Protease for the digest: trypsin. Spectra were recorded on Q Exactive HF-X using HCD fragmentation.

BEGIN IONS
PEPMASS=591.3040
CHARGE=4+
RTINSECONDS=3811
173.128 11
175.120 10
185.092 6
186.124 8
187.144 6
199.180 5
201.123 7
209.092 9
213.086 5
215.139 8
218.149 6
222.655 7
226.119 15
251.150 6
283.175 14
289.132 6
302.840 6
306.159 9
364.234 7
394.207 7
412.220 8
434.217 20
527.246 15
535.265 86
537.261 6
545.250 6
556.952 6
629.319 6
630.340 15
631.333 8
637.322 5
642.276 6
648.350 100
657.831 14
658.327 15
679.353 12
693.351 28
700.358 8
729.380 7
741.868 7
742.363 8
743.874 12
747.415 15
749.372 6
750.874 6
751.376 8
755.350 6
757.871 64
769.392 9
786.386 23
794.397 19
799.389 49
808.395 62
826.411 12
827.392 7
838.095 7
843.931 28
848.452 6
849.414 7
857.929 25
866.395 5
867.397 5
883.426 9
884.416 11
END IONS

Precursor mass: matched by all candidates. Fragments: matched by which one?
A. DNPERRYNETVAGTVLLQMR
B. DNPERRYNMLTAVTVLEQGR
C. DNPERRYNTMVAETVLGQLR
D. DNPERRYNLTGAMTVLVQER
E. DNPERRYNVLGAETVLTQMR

Choice E (DNPERRYNVLGAETVLTQMR).

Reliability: firm
Ion assignments: 173.128: internal TV-CO | 175.120: y1 | 187.144: internal LT-CO | 201.123: internal TV | 215.139: internal LT | 289.132: y2-NH3 | 306.159: y2 | 434.217: y3 | 535.265: y4 | 629.319: b10++ | 630.340: y5-H2O | 648.350: y5 | 657.831: b11++ | 658.327: b11++ isotope | 693.351: b12++ | 747.415: y6 | 757.871: b13++ | 799.389: b14-H2O++ | 808.395: b14++ | 849.414: b15-NH3++ | 857.929: b15++